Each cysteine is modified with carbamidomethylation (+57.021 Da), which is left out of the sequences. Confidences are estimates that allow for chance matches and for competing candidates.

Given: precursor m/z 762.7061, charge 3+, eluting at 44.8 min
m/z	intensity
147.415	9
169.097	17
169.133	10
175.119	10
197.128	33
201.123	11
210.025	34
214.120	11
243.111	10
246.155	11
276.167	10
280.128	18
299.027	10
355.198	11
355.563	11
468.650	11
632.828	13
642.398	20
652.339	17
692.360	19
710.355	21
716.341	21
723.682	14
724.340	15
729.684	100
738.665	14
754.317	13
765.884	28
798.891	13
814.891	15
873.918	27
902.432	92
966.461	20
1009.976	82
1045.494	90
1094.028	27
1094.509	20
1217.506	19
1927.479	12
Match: VPASQGSEVESSVGGGSAQRPGSR, highly likely, 90%
Mods: none; Chemical formula: C91H152N32O37; Share of listed intensity explained: 59%; Cleavages seen: 8 of 23; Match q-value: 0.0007; Neutral mass: 2285.096 Da
What each peak is: y1 = 175.12, y16^2 = 765.88, y18^2 = 873.92, y19^2 = 902.43, y20^2 = 966.46, y21^2 = 1009.98, y22^2 = 1045.49, y23^2 = 1094.03, y23^3 = 729.68, b2 = 197.13, b4 = 355.20, a2 = 169.13, internal PA = 169.10, internal VGG = 214.12

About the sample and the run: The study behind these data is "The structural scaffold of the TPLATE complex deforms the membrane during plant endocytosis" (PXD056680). This sample is of Arabidopsis thaliana origin. Digestion of the proteins employed trypsin.